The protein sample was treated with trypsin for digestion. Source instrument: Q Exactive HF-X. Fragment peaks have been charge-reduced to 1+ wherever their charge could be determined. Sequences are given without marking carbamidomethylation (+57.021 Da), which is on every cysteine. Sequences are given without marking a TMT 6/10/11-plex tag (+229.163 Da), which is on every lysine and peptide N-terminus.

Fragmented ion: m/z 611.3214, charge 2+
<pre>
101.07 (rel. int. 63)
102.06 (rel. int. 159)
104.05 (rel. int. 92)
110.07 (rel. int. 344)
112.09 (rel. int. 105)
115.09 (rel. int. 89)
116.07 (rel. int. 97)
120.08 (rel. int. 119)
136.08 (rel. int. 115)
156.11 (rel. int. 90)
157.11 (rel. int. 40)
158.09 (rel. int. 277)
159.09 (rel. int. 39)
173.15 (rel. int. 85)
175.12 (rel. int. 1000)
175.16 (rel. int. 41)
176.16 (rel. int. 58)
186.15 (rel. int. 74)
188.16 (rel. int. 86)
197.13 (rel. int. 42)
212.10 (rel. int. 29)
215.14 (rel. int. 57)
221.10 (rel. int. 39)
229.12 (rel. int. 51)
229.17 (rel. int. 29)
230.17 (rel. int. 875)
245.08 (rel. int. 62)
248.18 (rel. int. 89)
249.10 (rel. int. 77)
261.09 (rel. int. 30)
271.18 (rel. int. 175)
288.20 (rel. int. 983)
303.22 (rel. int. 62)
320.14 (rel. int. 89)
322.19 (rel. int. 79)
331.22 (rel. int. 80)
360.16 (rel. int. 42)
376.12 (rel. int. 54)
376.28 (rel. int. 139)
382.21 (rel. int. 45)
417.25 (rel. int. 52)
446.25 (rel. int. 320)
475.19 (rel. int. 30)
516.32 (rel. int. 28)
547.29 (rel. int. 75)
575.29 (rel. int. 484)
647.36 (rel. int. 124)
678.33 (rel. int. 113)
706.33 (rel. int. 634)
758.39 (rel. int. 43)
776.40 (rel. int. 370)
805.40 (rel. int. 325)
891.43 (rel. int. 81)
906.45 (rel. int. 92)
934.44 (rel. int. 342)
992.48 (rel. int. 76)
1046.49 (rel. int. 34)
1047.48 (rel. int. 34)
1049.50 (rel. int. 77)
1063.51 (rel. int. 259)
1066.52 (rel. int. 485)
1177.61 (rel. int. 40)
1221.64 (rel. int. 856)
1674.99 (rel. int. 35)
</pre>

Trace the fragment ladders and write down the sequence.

Precursor: m/z 611.3214; charge: 2+; neutral mass: 1220.628 Da.

y-ion ladder, read starting at the C-terminus, from H2O plus a proton (19.018):
y1 175.12: +156.10 = R
y2 288.20: +113.08 = L/I
y3 417.25: +129.05 = E
y4 516.32: +99.07 = V
y5 647.36: +131.04 = M
y6 776.40: +129.04 = E
y7 891.43: +115.03 = D
From the last y ion to the intact peptide (MH+): 330.21 = T with the terminal +229.16

Starting from a proton (1.007), the b series reads from the N-terminus:
b1 331.22: +330.21 = T with the terminal +229.16
b2 446.25: +115.03 = D
b3 575.29: +129.04 = E
b4 706.33: +131.04 = M
b5 805.40: +99.07 = V
b6 934.44: +129.04 = E
Last b ion to whole peptide (MH+, less water): 269.18 = a gap that could be L/I + R

With a calculated mass of 1220.627 Da, TDEMVELR is the matched peptide. The mass differences alone cannot distinguish L from I.

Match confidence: 0.99
Fragment ions:
175.12,y1
288.20,y2
230.17,cleaved tag
1221.64,precursor
706.33,b4
575.29,b3
776.40,y6
934.44,b6
805.40,b5
446.25,b2
158.09,y1-NH3
271.18,y2-NH3
102.06,Imm-E
647.36,y5
678.33,a4
112.09,Imm-R-NH3
906.45,a6
104.05,Imm-M
891.43,y7
331.22,b1
547.29,a3
303.22,a1
245.08,DE internal
376.12,DEM internal
417.25,y3
229.12,VE internal
758.39,y6-H2O
360.16,EMV internal
157.11,y1-H2O
261.09,EM internal
475.19,DEMV internal
516.32,y4